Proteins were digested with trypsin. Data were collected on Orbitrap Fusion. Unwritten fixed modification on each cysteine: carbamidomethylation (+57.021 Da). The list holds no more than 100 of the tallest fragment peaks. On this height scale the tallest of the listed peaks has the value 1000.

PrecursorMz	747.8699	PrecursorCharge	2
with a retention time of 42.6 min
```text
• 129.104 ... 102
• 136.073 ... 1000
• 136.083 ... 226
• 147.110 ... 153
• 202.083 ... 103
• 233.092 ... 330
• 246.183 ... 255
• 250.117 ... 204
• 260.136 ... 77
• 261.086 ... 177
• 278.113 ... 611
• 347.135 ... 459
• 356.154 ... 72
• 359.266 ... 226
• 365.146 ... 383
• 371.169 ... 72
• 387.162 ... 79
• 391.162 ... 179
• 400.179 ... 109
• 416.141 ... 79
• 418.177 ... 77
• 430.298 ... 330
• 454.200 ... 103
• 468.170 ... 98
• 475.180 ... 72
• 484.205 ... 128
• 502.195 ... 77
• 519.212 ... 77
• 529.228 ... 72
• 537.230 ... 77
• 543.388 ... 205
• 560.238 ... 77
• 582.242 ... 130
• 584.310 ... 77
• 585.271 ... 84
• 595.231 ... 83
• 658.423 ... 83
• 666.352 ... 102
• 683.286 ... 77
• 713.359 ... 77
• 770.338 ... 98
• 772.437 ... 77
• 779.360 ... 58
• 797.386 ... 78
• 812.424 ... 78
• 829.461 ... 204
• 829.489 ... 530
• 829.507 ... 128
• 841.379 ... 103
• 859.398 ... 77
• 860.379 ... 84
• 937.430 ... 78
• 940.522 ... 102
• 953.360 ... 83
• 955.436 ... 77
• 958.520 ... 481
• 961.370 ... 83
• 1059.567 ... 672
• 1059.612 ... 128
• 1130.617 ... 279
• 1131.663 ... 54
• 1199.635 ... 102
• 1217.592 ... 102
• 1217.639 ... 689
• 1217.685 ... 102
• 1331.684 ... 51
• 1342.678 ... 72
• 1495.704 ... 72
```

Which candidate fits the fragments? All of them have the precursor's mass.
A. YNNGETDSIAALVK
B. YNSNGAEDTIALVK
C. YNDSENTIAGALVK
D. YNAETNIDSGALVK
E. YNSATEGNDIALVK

E.

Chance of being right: 99%
Peak annotations:
| m/z | ion |
|---|---|
| 136.073 | Y immonium |
| 1217.639 | y12 |
| 1059.567 | y10 |
| 278.113 | b2 |
| 829.489 | y8 |
| 958.520 | y9 |
| 347.135 | b3-H2O |
| 365.146 | b3 |
| 430.298 | y4 |
| 1130.617 | y11 |
| 246.183 | y2 |
| 359.266 | y3 |
| 543.388 | y5 |
| 250.117 | a2 |
| 261.086 | b2-NH3 |
| 147.110 | y1 |
| 202.083 | internal NS |
| 129.104 | y1-H2O |
| 666.352 | y13²⁺ |
| 940.522 | y9-H2O |
| 1199.635 | y12-H2O |
| 658.423 | y6 |
| 416.141 | internal EGND |
| 418.177 | b4-H2O |
| 519.212 | b5-H2O |
| 537.230 | b5 |
| 1331.684 | y13 |